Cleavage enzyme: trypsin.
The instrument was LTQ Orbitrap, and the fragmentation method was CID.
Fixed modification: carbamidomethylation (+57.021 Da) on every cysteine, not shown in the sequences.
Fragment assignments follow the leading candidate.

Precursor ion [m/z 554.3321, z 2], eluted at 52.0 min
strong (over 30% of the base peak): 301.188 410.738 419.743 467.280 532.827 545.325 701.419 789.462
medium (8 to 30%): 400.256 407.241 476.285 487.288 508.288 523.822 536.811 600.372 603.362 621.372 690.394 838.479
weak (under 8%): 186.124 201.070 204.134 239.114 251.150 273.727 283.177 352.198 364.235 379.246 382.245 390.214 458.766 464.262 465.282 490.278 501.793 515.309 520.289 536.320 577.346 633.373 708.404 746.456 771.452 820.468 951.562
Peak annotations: 545.325 y5, 701.419 y7 +GV, 838.479 y8 +H, 419.743 y8 2+, 951.562 y9 +L, 476.285 y9 2+, 407.241 b4, 464.262 b5 +G, 820.468 y8-H2O, 410.738 y8-H2O 2+, 467.280 y9-H2O 2+, 379.246 a4, 251.150 int. LH
First choice: GVLHGVEVAVK
Certainty: confident
Mods: none | Mass error: +4.4 ppm | Order not shown by the fragments: G1-V2, E7-K11